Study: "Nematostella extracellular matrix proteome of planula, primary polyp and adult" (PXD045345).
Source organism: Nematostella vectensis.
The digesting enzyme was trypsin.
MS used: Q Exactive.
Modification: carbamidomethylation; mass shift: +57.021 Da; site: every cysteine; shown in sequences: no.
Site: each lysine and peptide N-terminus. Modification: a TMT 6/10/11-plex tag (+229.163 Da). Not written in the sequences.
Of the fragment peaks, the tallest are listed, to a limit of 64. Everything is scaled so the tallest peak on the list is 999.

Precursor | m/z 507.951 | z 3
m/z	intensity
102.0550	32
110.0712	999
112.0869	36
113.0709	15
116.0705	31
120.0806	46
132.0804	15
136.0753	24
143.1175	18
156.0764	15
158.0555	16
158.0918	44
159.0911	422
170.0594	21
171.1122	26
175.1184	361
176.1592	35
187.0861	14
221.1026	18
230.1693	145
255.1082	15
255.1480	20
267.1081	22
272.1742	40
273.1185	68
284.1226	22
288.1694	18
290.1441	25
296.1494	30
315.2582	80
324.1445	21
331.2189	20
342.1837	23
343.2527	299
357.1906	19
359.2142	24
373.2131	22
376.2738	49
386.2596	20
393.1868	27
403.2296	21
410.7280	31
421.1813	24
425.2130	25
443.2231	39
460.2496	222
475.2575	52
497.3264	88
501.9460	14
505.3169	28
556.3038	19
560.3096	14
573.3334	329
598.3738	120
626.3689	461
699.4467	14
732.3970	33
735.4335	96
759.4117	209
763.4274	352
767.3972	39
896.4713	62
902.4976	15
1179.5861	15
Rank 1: LPGEHWLGLDR
Estimated confidence: 99%
Formula: C67[13C]4H109N18[15N]O18
Calculated mass: 1520.8303 Da
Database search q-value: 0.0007
From protein: Fibrinogen C-terminal domain-containing protein (NEMVEDRAFT_v1g123220, A7SLX6)
Taxon: Nematostella vectensis
Order taken from the database: P2-G3
Marked peaks:
102.0550	32	immonium E
110.0712	999	immonium H
112.0869	36	immonium R-NH3
113.0709	15	n/a
116.0705	31	n/a
120.0806	46	n/a
132.0804	15	n/a
136.0753	24	n/a
143.1175	18	LG-CO internal
156.0764	15	n/a
158.0555	16	n/a
158.0918	44	y1-NH3
159.0911	422	immonium W
170.0594	21	n/a
171.1122	26	LG internal
175.1184	361	y1
176.1592	35	n/a
187.0861	14	n/a
221.1026	18	n/a
230.1693	145	cleaved tag
255.1082	15	n/a
255.1480	20	n/a
267.1081	22	EH internal
272.1742	40	n/a
273.1185	68	y2-NH3
284.1226	22	PGE internal
288.1694	18	n/a
290.1441	25	y2
296.1494	30	HW-CO internal
315.2582	80	a1
324.1445	21	HW internal
331.2189	20	n/a
342.1837	23	n/a
343.2527	299	b1
357.1906	19	WLG internal
359.2142	24	n/a
373.2131	22	b5-H2O 2+
376.2738	49	n/a
386.2596	20	n/a
393.1868	27	n/a
403.2296	21	y3
410.7280	31	n/a
421.1813	24	PGEH internal
425.2130	25	n/a
443.2231	39	y4-NH3
460.2496	222	y4
475.2575	52	b6 2+
497.3264	88	b3
501.9460	14	precursor-H2O 3+
505.3169	28	n/a
556.3038	19	y5-NH3
560.3096	14	b8 2+
573.3334	329	y5
598.3738	120	a4
626.3689	461	b4
699.4467	14	n/a
732.3970	33	n/a
735.4335	96	a5
759.4117	209	y6
763.4274	352	b5
767.3972	39	n/a
896.4713	62	y7
902.4976	15	n/a
1179.5861	15	y10